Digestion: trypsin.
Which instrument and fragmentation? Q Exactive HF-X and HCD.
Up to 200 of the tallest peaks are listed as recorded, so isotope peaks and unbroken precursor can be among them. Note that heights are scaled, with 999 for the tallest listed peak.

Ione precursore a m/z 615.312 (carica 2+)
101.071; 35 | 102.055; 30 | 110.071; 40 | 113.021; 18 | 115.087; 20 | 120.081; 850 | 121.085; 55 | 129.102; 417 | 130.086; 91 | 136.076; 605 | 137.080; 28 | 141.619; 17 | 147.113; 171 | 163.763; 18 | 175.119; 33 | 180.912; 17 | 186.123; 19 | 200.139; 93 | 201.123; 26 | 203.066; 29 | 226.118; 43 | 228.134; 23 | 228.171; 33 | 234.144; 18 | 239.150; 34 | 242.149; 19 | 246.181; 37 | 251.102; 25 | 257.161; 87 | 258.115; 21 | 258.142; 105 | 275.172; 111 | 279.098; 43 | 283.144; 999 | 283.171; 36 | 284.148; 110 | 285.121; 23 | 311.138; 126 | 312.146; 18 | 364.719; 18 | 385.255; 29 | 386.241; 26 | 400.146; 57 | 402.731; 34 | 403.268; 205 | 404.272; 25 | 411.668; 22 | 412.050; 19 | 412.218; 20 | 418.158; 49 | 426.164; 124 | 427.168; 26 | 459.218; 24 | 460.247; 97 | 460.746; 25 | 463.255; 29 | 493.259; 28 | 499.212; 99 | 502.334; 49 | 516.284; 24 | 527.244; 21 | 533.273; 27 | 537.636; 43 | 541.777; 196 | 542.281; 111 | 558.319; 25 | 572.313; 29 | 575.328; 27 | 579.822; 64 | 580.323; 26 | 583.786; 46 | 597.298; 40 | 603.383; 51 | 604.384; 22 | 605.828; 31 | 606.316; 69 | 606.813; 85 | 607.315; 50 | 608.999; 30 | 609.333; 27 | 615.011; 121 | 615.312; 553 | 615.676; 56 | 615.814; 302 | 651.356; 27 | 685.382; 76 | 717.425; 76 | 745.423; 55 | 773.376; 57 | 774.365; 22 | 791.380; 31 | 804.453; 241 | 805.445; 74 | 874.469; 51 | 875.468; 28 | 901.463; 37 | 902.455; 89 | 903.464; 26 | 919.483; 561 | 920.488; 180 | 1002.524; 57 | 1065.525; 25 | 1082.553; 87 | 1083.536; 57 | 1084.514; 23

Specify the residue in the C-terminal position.
That is lysine (K).

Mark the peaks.
y1 +K	147.113
y2 +Q	275.172
y3 +K	403.268
y4 +V	502.334
y5 +T	603.383
y6 +N	717.425
y7 +S	804.453
y7++	402.731
y8 +D	919.483
y8++	460.247
y9 +Y	1082.553
y9++	541.777
b2 +FY	311.138
b3 +D	426.164
y1-H2O	129.102
y1-NH3	130.086
y2-H2O	257.161
y2-NH3	258.142
y3-H2O	385.255
y3-NH3	386.241
y8-H2O	901.463
y8-NH3	902.455
y9-NH3	1065.525
y9-NH3++	533.273
a2	283.144
p-H2O++	606.316
p++	615.312
TV internal	201.123
DS internal	203.066
VK internal	228.171
YD-CO internal	251.102
YD internal	279.098
DSNT internal	418.158
imm Q	101.071
imm F	120.081
imm Y	136.076
imm F M+1	121.085
imm Y M+1	137.080
a2 M+1	284.148
y3 M+1	404.272
b3 M+1	427.168
y8++ M+1	460.746
y9++ M+1	542.281
y5 M+1	604.384
p-H2O++ M+1	606.813
p-H2O++ M+2	607.315
p++ M+1	615.814
y8-NH3 M+1	903.464
y8 M+1	920.488

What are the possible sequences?
- FYDSNTVKQK | 0.99

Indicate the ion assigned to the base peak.
The peak at m/z 283.144 belongs to a2, i.e. the first 2 residues (FY), charge 1+, minus CO.

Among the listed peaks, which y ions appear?
y1, y2, y3, y4, y5, y6, y7, y8 and y9.